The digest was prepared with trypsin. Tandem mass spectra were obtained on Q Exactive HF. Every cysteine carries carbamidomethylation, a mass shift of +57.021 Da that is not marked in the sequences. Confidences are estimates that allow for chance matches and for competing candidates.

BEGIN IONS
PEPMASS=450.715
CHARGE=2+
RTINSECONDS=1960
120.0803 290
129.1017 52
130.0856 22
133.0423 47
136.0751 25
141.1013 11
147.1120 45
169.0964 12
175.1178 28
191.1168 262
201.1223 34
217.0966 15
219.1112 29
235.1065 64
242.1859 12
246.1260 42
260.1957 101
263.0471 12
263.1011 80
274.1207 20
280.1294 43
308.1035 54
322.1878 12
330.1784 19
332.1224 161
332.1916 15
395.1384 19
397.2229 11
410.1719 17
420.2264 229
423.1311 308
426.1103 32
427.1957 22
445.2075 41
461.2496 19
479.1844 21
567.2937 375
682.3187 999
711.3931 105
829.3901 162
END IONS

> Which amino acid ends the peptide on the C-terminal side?
Lysine [K].

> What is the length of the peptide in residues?
The peptide has 7 residues.

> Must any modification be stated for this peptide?
The answer is no.

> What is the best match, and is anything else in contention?
AFDFCLK
Estimated confidence: 99%

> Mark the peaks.
y5 at 682.3187 | y4 at 567.2937 | int DFC at 423.1311 | immonium F at 120.0803 | a2 at 191.1168 | y3 at 420.2264 | y6 at 829.3901 | y2 at 260.1957 | int FD at 263.1011 | int FD-CO at 235.1065 | int FC at 308.1035 | y1-H2O at 129.1017 | immonium C(cam) at 133.0423 | y1 at 147.1120 | int CL-CO at 246.1260 | b2 at 219.1112 | y1-NH3 at 130.0856 | int CL at 274.1207 | int FDF at 410.1719 | y2-H2O at 242.1859

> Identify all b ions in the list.
b2.

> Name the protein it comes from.
PCI domain-containing protein (PPAR00522_LOCUS13665, A0A7S0YIT4, Polytomella parva), residues 189 to 195.

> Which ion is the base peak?
m/z 682.3187 represents y5, namely the last 5 residues (DFCLK), charge 1+.

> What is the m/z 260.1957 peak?
m/z 260.1957 corresponds to y2, i.e. the last 2 residues (LK), charge 1+.